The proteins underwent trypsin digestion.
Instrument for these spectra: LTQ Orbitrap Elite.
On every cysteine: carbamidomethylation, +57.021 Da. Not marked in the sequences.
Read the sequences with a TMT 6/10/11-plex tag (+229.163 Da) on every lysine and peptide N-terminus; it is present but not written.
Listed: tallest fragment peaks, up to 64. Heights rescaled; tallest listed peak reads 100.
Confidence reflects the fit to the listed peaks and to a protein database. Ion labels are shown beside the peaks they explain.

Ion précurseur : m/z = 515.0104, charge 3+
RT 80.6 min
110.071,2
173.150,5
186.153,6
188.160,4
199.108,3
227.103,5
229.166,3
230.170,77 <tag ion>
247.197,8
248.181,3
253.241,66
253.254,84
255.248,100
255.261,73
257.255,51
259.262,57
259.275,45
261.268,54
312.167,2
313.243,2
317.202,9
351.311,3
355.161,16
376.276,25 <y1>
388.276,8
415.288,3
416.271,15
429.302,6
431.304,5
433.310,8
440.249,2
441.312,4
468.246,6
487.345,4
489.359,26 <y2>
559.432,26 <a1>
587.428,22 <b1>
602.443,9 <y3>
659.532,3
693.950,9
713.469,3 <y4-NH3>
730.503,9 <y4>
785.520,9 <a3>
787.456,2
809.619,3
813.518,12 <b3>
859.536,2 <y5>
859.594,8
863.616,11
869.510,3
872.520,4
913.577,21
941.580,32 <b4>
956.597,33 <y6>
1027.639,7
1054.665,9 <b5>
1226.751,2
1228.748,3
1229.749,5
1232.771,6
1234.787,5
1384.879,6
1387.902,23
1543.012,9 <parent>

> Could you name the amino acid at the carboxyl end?
K, that is, lysine.

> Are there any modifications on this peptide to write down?
No, none.

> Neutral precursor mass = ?
1542.009 Da, found by subtracting 1.00728 from the m/z and multiplying the difference by 3.

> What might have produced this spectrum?
KPEQIIK
Estimated probability: 0.99

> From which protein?
Peroxisomal 2,4-dienoyl-CoA reductase [(3E)-enoyl-CoA-producing] (MGAL_10B055142, A0A8B6EVT9), residues 83 to 89.

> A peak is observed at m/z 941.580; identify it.
The peak at m/z 941.580 is assigned to b4, which represents the first 4 residues (KPEQ), charge 1+.